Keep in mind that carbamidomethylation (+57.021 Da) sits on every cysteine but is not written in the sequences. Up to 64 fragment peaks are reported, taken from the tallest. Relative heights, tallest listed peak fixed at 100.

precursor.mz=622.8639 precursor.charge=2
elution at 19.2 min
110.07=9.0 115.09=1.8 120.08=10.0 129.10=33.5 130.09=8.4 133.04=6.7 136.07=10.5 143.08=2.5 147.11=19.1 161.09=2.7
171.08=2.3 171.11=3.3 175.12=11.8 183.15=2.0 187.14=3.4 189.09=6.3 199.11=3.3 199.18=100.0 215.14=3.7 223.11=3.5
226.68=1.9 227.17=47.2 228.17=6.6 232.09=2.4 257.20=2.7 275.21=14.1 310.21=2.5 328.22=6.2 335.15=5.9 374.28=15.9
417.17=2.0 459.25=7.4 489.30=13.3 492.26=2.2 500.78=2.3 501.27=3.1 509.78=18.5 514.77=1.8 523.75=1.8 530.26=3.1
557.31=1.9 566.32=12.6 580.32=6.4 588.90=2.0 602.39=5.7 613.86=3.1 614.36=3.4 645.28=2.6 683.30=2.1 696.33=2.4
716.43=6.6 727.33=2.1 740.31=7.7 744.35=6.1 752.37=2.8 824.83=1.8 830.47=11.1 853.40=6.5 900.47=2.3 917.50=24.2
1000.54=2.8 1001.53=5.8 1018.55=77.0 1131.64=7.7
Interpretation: ILTSNNIDVKK (prob. 0.99)
PTMs: none
Molecular formula: C54H97N15O18
Mass error: -0.3 ppm
Matched intensity: 79%
Source protein: Apolipoprotein D (APOD, P05090)
Position in protein: 166-176
Neutral mass: 1243.713 Da
Residues the ladder does not order: none
Identified fragments:
110.07=9.0[?] 115.09=1.8[?] 120.08=10.0[?] 129.10=33.5[y1-H2O] 130.09=8.4[y1-NH3] 133.04=6.7[?] 136.07=10.5[?] 143.08=2.5[?] 147.11=19.1[y1] 161.09=2.7[int TS-CO]
171.08=2.3[int TS-H2O] 171.11=3.3[?] 175.12=11.8[?] 183.15=2.0[?] 187.14=3.4[int LT-CO] 189.09=6.3[int TS] 199.11=3.3[?] 199.18=100.0[a2] 215.14=3.7[int LT] 223.11=3.5[?]
226.68=1.9[?] 227.17=47.2[b2] 228.17=6.6[int VK] 232.09=2.4[?] 257.20=2.7[y2-H2O] 275.21=14.1[y2] 310.21=2.5[b3-H2O] 328.22=6.2[b3] 335.15=5.9[?] 374.28=15.9[y3]
417.17=2.0[int TSNN] 459.25=7.4[y8++] 489.30=13.3[y4] 492.26=2.2[?] 500.78=2.3[y9-H2O++] 501.27=3.1[y9-NH3++] 509.78=18.5[y9++] 514.77=1.8[?] 523.75=1.8[?] 530.26=3.1[?]
557.31=1.9[y10-H2O++] 566.32=12.6[y10++] 580.32=6.4[?] 588.90=2.0[?] 602.39=5.7[y5] 613.86=3.1[precursor-H2O++] 614.36=3.4[?] 645.28=2.6[?] 683.30=2.1[?] 696.33=2.4[?]
716.43=6.6[y6] 727.33=2.1[?] 740.31=7.7[?] 744.35=6.1[?] 752.37=2.8[?] 824.83=1.8[?] 830.47=11.1[y7] 853.40=6.5[?] 900.47=2.3[y8-NH3] 917.50=24.2[y8]
1000.54=2.8[y9-H2O] 1001.53=5.8[y9-NH3] 1018.55=77.0[y9] 1131.64=7.7[y10]

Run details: Organism(s): Homo sapiens. The experiment used HCD for fragmentation.